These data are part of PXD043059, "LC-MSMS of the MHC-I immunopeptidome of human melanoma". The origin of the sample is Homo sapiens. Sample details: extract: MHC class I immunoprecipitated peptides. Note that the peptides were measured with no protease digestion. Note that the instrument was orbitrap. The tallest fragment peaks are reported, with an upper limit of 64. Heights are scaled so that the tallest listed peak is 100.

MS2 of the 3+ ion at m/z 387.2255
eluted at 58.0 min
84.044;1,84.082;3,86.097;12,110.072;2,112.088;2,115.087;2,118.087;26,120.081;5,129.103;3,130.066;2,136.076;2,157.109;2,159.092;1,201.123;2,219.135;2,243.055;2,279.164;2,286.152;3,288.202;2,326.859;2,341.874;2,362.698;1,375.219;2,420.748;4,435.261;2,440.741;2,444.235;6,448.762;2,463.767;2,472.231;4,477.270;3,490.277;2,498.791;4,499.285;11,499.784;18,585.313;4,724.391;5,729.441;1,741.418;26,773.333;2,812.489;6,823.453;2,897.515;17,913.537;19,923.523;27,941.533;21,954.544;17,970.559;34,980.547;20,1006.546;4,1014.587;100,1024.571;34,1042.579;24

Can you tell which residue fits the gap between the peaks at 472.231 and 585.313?
Here the gap is 113.082, a match for leucine or isoleucine (L/I) with its residue mass of 113.084.

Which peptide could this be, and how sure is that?
REWLRVTTV [99%]

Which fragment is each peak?
118.09 -> y1 +V, 219.14 -> y2 +T, 286.15 -> b2 +RE, 472.23 -> b3 +W, 585.31 -> b4 +L, 741.42 -> b5 +R, 420.75 -> b6^2 +V, 941.53 -> b7 +T, 1042.58 -> b8 +T, 201.12 -> y2-18, 724.39 -> b5-17, 362.70 -> b5-17^2, 823.45 -> b6-17, 923.52 -> b7-18, 1024.57 -> b8-18, 444.24 -> a3, 913.54 -> a7, 1014.59 -> a8, 84.04 -> imm. E-18, 86.10 -> imm. L/I, 112.09 -> imm. R-17, 159.09 -> imm. W

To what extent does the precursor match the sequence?
Taking 387.2243 as the calculated m/z, the error equals +3.2 ppm.

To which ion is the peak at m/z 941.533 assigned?
m/z 941.533 corresponds to b7, i.e. the first 7 residues (REWLRVT), charge 1+.